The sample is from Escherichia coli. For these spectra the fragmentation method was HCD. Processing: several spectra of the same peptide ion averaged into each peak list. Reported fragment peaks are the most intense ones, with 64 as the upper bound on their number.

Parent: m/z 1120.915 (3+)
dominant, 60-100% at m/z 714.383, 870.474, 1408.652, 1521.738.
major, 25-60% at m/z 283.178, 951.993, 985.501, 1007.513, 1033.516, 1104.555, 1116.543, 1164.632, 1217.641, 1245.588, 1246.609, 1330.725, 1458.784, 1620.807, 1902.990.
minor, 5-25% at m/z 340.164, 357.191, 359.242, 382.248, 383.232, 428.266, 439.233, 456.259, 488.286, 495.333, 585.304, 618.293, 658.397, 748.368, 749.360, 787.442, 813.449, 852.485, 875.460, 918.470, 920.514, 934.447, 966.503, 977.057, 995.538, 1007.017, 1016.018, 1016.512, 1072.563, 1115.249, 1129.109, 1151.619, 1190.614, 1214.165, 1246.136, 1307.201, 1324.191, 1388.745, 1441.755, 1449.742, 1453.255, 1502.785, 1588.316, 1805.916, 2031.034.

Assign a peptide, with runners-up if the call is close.
GKGNVEYWVALIQPGKVLYEMDGVPEELAR (0.99)

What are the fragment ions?
359.24 (y3) | 488.29 (y4) | 714.38 (y6) | 813.45 (y7) | 870.47 (y8) | 985.50 (y9) | 1116.54 (y10) | 1245.59 (y11) | 1408.65 (y12) | 1521.74 (y13) | 1620.81 (y14) | 1805.92 (y16) | 1902.99 (y17) | 951.99 (y17++) | 2031.03 (y18) | 1016.02 (y18++) | 1072.56 (y19++) | 1129.11 (y20++) | 1164.63 (y21++) | 1214.17 (y22++) | 1307.20 (y23++) | 1388.75 (y24++) | 1453.26 (y25++) | 1502.79 (y26++) | 1588.32 (y28++) | 357.19 (b4) | 456.26 (b5) | 585.30 (b6) | 748.37 (b7) | 934.45 (b8) | 1033.52 (b9) | 1104.56 (b10) | 1217.64 (b11) | 1330.73 (b12) | 1458.78 (b13) | 920.51 (b17++) | 977.06 (b18++) | 1246.14 (b22++) | 1324.19 (b24++) | 1007.02 (y18-H2O++) | 1007.51 (y18-NH3++) | 340.16 (b4-NH3) | 439.23 (b5-NH3) | 1441.76 (b13-NH3) | 428.27 (a5) | 1115.25 (parent-NH3+++) | 283.18 (int. PGK) | 382.25 (int. PGKV) | 495.33 (int. PGKVL) | 658.40 (int. PGKVLY) | 749.36 (b7 iso1) | 1016.51 (y18++ iso1) | 1246.61 (y11 iso1)